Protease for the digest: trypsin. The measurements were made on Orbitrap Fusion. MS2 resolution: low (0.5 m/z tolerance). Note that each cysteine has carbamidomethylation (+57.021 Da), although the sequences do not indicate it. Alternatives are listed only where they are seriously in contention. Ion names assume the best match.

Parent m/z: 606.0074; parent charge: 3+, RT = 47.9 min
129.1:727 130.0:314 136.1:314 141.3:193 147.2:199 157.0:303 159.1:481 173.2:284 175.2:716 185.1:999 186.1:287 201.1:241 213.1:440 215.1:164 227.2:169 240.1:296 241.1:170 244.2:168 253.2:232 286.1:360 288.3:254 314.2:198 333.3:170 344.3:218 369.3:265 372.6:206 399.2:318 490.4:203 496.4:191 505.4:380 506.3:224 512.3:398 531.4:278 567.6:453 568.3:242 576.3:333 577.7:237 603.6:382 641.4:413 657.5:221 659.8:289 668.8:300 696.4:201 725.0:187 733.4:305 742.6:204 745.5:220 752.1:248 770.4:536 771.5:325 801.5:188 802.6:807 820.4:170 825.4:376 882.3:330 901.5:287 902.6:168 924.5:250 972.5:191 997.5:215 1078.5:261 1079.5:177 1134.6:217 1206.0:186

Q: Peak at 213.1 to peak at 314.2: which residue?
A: The peaks are 101.1 apart, matching threonine (T) with residue mass 101.0.

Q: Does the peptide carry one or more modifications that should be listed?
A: Nope.

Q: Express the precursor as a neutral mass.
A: In daltons, 1815.000, from (m/z − 1.00728) × 3.

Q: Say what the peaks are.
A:
mz,ion
175.2,y1 +R
333.3,y3 +AS
531.4,y5 +VV
745.5,y7 +DV
882.3,y8 +H
997.5,y9 +D
1134.6,y10 +H
567.6,y10^2
603.6,y11^2 +A
659.8,y12^2 +L
752.1,y14^2 +AL
802.6,y15^2 +T
213.1,b2 +LV
314.2,b3 +T
742.6,b14^2
157.0,y1-H2O
244.2,y2-H2O
490.4,y9-H2O^2
801.5,b8-H2O
733.4,b14-H2O^2
185.1,a2
286.1,a3

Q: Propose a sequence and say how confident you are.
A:
#1 LVTALLAHDHDVVVASR, near certain

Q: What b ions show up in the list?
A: b2, b3 and b14.